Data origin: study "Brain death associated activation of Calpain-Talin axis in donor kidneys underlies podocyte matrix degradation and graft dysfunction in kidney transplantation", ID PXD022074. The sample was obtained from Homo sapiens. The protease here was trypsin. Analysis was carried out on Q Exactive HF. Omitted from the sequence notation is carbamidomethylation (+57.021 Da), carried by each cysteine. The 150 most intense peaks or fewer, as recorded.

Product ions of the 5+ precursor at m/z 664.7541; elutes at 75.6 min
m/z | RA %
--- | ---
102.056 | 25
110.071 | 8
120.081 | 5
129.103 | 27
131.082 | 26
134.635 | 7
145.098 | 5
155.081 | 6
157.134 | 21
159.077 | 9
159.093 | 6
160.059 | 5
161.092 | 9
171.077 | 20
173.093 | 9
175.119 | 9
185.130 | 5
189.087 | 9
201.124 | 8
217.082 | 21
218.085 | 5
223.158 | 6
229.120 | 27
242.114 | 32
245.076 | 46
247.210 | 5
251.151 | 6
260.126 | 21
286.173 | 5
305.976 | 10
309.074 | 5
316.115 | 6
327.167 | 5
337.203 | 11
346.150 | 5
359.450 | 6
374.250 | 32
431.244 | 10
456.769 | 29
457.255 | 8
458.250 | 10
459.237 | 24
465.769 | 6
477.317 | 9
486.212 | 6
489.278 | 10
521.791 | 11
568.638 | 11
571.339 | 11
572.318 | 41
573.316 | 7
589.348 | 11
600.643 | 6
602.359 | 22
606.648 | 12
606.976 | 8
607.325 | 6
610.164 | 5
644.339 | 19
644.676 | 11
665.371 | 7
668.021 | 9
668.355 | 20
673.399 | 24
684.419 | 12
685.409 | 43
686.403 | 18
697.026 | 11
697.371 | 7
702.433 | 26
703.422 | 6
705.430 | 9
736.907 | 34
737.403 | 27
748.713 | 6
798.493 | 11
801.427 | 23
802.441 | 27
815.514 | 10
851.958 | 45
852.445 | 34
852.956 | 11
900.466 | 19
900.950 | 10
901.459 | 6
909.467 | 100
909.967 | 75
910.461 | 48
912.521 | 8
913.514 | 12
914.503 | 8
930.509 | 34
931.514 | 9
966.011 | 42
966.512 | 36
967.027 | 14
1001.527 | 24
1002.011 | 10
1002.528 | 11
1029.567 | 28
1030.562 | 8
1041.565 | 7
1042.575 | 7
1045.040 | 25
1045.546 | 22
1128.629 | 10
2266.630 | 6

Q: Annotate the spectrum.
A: 175.119 y1 +R; 374.250 y3 +KA; 489.278 y4 +D; 602.359 y5 +L; 673.399 y6 +A; 337.203 y6^2+; 802.441 y7 +E; 930.509 y8 +Q; 1029.567 y9 +V; 1128.629 y10 +V; 736.907 y13^2+ +SEK; 801.427 y14^2+ +E; 851.958 y15^2+ +T; 909.467 y16^2+ +D; 606.648 y16^3+; 966.011 y17^2+ +L; 644.339 y17^3+; 1001.527 y18^2+ +A; 668.021 y18^3+; 1045.040 y19^2+ +S; 697.026 y19^3+; 589.348 b5; 702.433 b6 +L; 815.514 b7 +L; 465.769 b8^2+ +D; 900.466 y16-H2O^2+; 900.950 y16-NH3^2+; 346.150 b3-NH3; 458.250 b4-H2O; 459.237 b4-NH3; 571.339 b5-H2O; 572.318 b5-NH3; 286.173 b5-H2O^2+; 684.419 b6-H2O; 685.409 b6-NH3; 798.493 b7-NH3; 912.521 b8-H2O; 913.514 b8-NH3; 456.769 b8-H2O^2+; 457.255 b8-NH3^2+; 1041.565 b9-H2O; 521.791 b9-NH3^2+; 607.325 b11-H2O^2+; 131.082 internal SA-CO; 145.098 internal AT-CO; 155.081 internal AT-H2O; 157.134 internal AL-CO; 159.077 internal SA; 161.092 internal TS-CO; 171.077 internal TS-H2O; 173.093 internal AT; 185.130 internal AL; 189.087 internal TS; 201.124 internal LD-CO; 217.082 internal DT; 223.158 internal HI-CO; 229.120 internal LD; 242.114 internal ATS-H2O; 245.076 internal DE; 251.151 internal HI; 260.126 internal ATS; 316.115 internal DEA; 477.317 internal HILL; 102.056 immonium E; 110.071 immonium H; 218.085 internal DT isotope; 573.316 b5-NH3 isotope; 644.676 y17^3+ isotope; 668.355 y18^3+ isotope; 737.403 y13^2+ isotope; 901.459 y16-NH3^2+ isotope; 909.967 y16^2+ isotope; 910.461 y16^2+ 2nd isotope; 931.514 y8 isotope; 966.512 y17^2+ isotope; 1030.562 y9 isotope; 1042.575 b9-H2O isotope; 1045.546 y19^2+ isotope

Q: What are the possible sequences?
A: QPHILLLDEATSALDTESEKVVQEALDKAR (confident)